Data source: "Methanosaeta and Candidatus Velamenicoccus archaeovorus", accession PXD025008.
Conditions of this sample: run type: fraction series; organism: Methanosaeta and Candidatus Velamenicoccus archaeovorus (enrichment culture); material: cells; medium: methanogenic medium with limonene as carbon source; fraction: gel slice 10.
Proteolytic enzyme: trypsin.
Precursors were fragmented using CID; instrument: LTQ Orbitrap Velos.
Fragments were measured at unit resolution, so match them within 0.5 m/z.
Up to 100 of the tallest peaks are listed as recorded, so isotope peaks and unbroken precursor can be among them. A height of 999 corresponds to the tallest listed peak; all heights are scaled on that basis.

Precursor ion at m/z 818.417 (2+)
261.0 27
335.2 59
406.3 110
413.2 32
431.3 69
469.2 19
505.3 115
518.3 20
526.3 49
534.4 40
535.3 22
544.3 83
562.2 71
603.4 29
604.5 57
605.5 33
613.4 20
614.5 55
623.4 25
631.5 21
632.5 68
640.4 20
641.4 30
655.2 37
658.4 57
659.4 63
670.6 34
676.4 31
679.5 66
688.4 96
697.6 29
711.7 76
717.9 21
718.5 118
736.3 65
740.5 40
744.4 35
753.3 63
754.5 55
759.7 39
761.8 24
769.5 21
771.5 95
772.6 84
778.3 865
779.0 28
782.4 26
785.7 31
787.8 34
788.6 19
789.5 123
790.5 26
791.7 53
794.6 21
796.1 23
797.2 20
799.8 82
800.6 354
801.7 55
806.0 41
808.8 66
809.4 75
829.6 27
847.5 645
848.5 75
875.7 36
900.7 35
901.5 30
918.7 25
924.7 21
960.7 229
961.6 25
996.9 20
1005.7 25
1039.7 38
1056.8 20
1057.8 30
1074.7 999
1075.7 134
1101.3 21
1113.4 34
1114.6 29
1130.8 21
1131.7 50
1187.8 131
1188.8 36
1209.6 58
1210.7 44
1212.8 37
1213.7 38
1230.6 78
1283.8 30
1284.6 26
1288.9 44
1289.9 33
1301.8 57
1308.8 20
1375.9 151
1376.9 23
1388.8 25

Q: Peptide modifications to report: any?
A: No, none to report.

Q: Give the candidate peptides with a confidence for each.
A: MESTINIENVVASTK (99%)

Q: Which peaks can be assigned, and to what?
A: 1074.7 y10, 847.5 y8, 960.7 y9, 1375.9 y13, 1075.7 y10 13C, 1187.8 y11, 789.5 b7, 718.5 y7, 505.3 y5, 406.3 y4, 688.4 y13^2+, 771.5 b7-H2O, 544.3 b5-H2O, 1230.6 b11, 848.5 y8 13C, 562.2 b5, 431.3 b4-H2O, 659.4 b6-NH3, 335.2 y3, 1301.8 b12, 658.4 b6-H2O, 604.5 y6, 1131.7 b10, 1288.9 y12, 1213.7 b11-NH3, 1212.8 b11-H2O, 1188.8 y11 13C, 1289.9 y12 13C, 676.4 b6, 1283.8 b12-H2O, 261.0 b2, 790.5 b7 13C, 961.6 y9 13C, 1388.8 b13, 1376.9 y13 13C

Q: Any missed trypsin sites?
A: No site was missed.

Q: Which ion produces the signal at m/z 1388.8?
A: At m/z 1388.8: b13, corresponding to the first 13 residues (MESTINIENVVAS), charge 1+.